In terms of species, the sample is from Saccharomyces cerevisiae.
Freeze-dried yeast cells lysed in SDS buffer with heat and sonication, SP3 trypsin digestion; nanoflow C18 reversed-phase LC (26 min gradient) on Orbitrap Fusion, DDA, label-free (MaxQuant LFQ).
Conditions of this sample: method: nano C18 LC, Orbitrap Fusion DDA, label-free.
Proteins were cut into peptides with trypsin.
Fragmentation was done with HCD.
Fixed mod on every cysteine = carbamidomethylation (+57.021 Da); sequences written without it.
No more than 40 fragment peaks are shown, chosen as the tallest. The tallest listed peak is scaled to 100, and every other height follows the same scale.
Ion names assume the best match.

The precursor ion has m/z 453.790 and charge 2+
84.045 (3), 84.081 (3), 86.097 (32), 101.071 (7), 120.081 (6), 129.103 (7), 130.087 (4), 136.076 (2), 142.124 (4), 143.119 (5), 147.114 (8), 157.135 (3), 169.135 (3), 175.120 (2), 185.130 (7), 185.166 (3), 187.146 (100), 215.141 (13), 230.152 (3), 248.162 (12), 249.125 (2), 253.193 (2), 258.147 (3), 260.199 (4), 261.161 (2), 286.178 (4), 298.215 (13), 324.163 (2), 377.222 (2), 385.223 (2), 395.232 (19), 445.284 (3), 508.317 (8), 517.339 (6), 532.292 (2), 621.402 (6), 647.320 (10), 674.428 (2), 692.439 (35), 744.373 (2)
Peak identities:
  147.114 y1
  248.162 y2
  395.232 y3
  508.317 y4
  621.402 y5
  692.439 y6
  215.141 b2
  286.178 b3
  129.103 y1-H2O
  130.087 y1-NH3
  230.152 y2-H2O
  377.222 y3-H2O
  674.428 y6-H2O
  187.146 a2
  157.135 int IA-CO
  185.130 int IA
  249.125 int FT
  261.161 int IF
  298.215 int IAL
  445.284 int ALIF
  84.081 imm. K-NH3
  86.097 imm. L/I
  120.081 imm. F
Top candidate: TIALIFTK - confident
Modified residues: none; Formula: C44H75N9O11; Monoisotopic mass: 905.5586 Da; Intensity explained: 83%; Bonds covered: 6 of 7; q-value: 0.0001; Source protein: Ornithine carbamoyltransferase (ARG3, P05150); Neutral mass: 905.565 Da; Stretches of unproven order: T1-I2